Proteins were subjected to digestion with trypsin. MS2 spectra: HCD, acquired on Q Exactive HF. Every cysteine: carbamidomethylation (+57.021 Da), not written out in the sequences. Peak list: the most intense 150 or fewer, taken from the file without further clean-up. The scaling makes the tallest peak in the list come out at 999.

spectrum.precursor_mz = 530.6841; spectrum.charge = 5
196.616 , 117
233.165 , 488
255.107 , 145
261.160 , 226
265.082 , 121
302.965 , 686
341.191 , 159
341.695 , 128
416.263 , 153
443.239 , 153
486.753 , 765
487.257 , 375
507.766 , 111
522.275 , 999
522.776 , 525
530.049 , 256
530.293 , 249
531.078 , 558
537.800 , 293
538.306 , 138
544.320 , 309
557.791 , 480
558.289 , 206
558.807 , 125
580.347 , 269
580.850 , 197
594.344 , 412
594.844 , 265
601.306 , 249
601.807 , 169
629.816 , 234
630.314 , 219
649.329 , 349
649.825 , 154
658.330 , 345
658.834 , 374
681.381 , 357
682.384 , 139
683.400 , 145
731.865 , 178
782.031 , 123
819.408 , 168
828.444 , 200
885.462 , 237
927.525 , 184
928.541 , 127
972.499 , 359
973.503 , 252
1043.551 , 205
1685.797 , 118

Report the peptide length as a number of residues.
The peptide has 25 residues.

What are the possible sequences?
FLKGQKDVSALFGGSAASGFHQQLR
Estimated confidence: 0.99

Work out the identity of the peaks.
y9(2+) at 522.28, y8(2+) at 486.75, y9(2+) isotope at 522.78, a2 at 233.17, y10(2+) at 557.79, b11(2+) at 594.34, y8(2+) isotope at 487.26, y13(2+) isotope at 658.83, y8 at 972.50, y5 at 681.38, y13-H2O(2+) at 649.33, y13(2+) at 658.33, y4 at 544.32, b10(2+) at 537.80, b11(2+) isotope at 594.84, y8 isotope at 973.50, y11(2+) at 601.31, y7 at 885.46, y12(2+) at 629.82, b2 at 261.16, y12(2+) isotope at 630.31, y10(2+) isotope at 558.29, y9 at 1043.55, y6 at 828.44, y14(2+) at 731.87, y11(2+) isotope at 601.81, y5(2+) at 341.19, y13-H2O(2+) isotope at 649.83, y3 at 416.26, y7(2+) at 443.24, y5 isotope at 682.38, b10(2+) isotope at 538.31, y5(2+) isotope at 341.70

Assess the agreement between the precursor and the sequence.
Theoretical m/z 530.6837; mass error +0.7 ppm.

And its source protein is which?
Histone acetyltransferase KAT6A (KAT6A, Q92794), residues 124 to 148.

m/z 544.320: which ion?
m/z 544.320: y4, the last 4 residues (QQLR), charge 1+.